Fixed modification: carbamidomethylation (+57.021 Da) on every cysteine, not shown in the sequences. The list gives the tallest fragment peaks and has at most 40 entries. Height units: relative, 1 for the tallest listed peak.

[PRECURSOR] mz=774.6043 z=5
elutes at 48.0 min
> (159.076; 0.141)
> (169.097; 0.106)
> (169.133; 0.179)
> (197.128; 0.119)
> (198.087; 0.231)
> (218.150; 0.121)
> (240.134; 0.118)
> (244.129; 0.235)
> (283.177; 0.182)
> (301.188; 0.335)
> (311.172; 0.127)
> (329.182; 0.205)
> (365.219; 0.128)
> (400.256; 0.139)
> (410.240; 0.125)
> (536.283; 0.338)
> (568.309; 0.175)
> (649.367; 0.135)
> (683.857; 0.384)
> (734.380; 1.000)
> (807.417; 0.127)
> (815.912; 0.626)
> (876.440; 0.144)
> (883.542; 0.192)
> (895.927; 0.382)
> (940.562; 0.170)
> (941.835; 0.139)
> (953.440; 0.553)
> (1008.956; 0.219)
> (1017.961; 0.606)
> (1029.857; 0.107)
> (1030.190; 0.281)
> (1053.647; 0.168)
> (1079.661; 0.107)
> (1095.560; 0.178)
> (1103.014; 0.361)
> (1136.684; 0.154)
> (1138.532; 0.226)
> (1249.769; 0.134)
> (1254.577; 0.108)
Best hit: GTGIVSAPVPKKLLTMAGIEDCYTSARGSTGTLGNFAK, probability 90%
Molecular formula: C168H278N46O54S2 | Monoisotopic mass: 3867.9863 Da | Share of listed intensity explained: 78% | Bonds covered: 17 of 37 | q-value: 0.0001 | Protein match: Small ribosomal subunit protein uS5 (RpS2, P31009) | Observed mass: 3867.985 Da
Fragment assignments: 159.076 [b2], 169.097 [int. AP], 169.133 [int. PV-CO], 197.128 [int. PV], 198.087 [b3-H2O], 218.150 [y2], 240.134 [y4 2+], 301.188 [a4], 311.172 [b4-H2O], 329.182 [b4], 365.219 [y3], 410.240 [b5-H2O], 536.283 [y5], 568.309 [b7-H2O], 649.367 [y6], 683.857 [y14 2+], 734.380 [y15 2+], 815.912 [y16 2+], 895.927 [y17 2+], 953.440 [y18 2+], 1008.956 [y19-H2O 2+], 1017.961 [y19 2+], 1029.857 [y29 3+], 1030.190 [y29 3+ iso1], 1103.014 [y21 2+], 1138.532 [y22 2+], 1254.577 [y24 2+]

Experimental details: The biological material was derived from Drosophila melanogaster. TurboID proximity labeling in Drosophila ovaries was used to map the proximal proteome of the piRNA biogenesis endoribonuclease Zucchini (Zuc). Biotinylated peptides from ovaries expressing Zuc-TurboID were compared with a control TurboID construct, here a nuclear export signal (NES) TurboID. Sample conditions: material: ovary; genotype: transgenic Zucchini-TurboID; treatment: bait: Zucchini-TurboID; extract: streptavidin-enriched biotinylated peptides. Proteins were proteolysed with trypsin. Acquired on Orbitrap Eclipse with HCD.